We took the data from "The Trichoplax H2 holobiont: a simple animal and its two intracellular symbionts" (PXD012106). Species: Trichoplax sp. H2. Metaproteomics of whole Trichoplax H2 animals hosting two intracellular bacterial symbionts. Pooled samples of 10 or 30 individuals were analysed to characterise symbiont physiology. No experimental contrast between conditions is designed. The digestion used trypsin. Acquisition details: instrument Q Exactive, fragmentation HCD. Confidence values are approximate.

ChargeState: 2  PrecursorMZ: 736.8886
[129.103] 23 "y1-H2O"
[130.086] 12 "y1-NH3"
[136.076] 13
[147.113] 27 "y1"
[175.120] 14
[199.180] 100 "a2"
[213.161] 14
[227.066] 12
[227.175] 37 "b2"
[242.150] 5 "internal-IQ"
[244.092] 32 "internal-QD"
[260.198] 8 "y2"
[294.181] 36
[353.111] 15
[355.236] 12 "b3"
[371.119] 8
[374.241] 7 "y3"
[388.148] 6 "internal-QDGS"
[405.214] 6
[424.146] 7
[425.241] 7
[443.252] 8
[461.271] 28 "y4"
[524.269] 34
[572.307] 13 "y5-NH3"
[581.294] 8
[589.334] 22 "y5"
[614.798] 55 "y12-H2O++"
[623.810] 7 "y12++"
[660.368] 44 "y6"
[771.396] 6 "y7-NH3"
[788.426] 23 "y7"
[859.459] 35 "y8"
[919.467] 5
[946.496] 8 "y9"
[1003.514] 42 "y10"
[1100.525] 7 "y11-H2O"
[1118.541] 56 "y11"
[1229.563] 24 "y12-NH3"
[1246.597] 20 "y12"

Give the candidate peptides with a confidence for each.
LIQDGSAQAQSNLK
How sure: very high, 99%